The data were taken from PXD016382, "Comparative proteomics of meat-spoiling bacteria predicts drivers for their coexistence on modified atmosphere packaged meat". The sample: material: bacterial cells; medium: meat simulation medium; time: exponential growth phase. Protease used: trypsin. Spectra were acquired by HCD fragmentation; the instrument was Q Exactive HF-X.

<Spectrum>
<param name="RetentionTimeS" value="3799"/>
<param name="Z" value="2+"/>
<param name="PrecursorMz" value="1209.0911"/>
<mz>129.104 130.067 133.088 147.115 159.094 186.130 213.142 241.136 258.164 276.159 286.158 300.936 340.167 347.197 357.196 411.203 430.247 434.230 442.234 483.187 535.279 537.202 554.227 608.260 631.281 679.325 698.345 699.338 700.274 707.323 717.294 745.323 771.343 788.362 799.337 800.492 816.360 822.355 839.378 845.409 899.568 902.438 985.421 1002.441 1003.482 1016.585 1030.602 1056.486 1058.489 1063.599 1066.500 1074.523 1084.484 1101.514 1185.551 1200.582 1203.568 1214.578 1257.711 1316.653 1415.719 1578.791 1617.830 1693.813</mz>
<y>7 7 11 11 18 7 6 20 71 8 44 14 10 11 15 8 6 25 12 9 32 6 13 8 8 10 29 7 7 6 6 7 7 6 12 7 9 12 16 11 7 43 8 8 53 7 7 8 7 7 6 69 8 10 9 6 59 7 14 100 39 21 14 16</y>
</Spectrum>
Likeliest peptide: WVAND[Dehydrated]GVDYVLEATGFYTSAEK
How sure: high, 85%
Other candidates: none found
Modified residues: dehydration on D5
Mass error: +18.8 ppm
Share of listed intensity explained: 73%
Cleavages seen: 17 of 21
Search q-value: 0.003
Neutral mass: 2416.168 Da
Annotated peaks: 129.104 [y1-H2O+], 147.115 [y1+], 159.094 [imm. W], 258.164 [a2+], 276.159 [y2+], 286.158 [b2+], 347.197 [y3+], 357.196 [b3+], 434.230 [y4+], 535.279 [y5+], 608.260 [b6-NH3+], 698.345 [y6+], 707.323 [b7-NH3+], 822.355 [b8-NH3+], 839.378 [b8+], 845.409 [y7+], 902.438 [y8+], 985.421 [b9-NH3+], 1002.441 [b9+], 1003.482 [y9+], 1066.500 [y20++], 1074.523 [y10+], 1084.484 [b10-NH3+], 1101.514 [b10+], 1185.551 [y11-H2O+], 1200.582 [precursor-NH3++], 1203.568 [y11+], 1316.653 [y12+], 1415.719 [y13+], 1578.791 [y14+], 1693.813 [y15+]